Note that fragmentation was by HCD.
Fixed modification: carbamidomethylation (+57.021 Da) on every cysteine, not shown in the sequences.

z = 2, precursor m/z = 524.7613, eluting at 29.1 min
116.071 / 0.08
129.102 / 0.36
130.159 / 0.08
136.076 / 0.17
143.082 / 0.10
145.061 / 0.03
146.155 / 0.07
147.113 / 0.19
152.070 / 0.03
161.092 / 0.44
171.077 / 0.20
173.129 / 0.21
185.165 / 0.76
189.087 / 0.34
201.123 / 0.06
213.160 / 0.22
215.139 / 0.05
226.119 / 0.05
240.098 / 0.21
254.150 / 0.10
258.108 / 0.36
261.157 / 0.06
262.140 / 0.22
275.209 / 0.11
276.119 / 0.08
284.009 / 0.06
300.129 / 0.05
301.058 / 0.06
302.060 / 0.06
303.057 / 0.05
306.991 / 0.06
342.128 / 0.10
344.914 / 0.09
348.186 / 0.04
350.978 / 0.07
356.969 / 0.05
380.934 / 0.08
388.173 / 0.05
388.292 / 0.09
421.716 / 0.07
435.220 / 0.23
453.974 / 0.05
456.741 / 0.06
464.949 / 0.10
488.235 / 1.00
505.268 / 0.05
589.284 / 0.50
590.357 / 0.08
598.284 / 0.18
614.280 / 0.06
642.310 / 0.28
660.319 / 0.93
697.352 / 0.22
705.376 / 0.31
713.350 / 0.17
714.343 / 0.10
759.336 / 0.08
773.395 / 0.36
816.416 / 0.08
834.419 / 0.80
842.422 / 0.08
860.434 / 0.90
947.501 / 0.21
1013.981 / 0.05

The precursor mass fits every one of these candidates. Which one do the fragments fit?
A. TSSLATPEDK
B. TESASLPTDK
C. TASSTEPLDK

Chosen: A (TSSLATPEDK). How many b and y ions match? 8 for A, 3 for B and 2 for C.

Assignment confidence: 0.99
Fragment annotation: 147.113 y1, 262.140 y2, 488.235 y4, 589.284 y5, 660.319 y6, 860.434 y8, 189.087 b2, 276.119 b3, 129.102 y1-18, 642.310 y6-18, 842.422 y8-18, 421.716 y8-18(2+), 171.077 b2-18, 258.108 b3-18, 161.092 a2, 173.129 int SL-28, 201.123 int SL, 342.128 int PED